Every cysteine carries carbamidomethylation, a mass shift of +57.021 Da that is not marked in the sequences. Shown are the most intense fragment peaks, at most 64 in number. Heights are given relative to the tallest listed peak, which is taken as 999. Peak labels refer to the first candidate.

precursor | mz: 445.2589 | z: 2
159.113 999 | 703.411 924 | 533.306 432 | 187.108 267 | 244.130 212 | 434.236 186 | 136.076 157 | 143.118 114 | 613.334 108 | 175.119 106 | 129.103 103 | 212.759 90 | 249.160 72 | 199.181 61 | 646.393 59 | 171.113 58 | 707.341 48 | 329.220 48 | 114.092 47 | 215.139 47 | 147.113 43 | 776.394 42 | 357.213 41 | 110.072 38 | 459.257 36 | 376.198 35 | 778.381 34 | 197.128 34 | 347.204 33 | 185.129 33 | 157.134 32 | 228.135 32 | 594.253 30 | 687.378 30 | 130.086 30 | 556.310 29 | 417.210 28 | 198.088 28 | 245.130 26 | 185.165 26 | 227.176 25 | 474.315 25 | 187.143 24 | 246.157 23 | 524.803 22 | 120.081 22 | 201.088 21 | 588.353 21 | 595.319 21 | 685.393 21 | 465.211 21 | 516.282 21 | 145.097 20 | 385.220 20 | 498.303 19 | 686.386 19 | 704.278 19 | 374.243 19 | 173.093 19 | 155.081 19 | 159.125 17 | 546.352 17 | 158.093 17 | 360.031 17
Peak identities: a2 159.113 | y7 703.411 | y5 533.306 | b2 187.108 | b3 244.130 | y4 434.236 | int GI-CO 143.118 | y1 175.119 | y6 646.393 | int GI 171.113 | a4 329.220 | b4 357.213 | y3 347.204 | y4-NH3 417.210 | y2 246.157 | y5-NH3 516.282 | int TA-CO 145.097 | y7-NH3 686.386 | int TA 173.093 | int TA-H2O 155.081 | y1-NH3 158.093
Proposed sequence: SVGIVSTAR
Estimated probability: 99%
Modifications: none
Formula: C37H68N12O13
Monoisotopic mass: 888.5029 Da
Share of listed intensity explained: 69%
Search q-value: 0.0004
Taxon: Danio rerio
Precursor neutral mass: 888.503 Da

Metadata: The sample material stems from Danio rerio. Experimental condition: material: gastrointestinal tract. For digestion, trypsin was used. MS instrument: Q Exactive HF | fragmentation: HCD.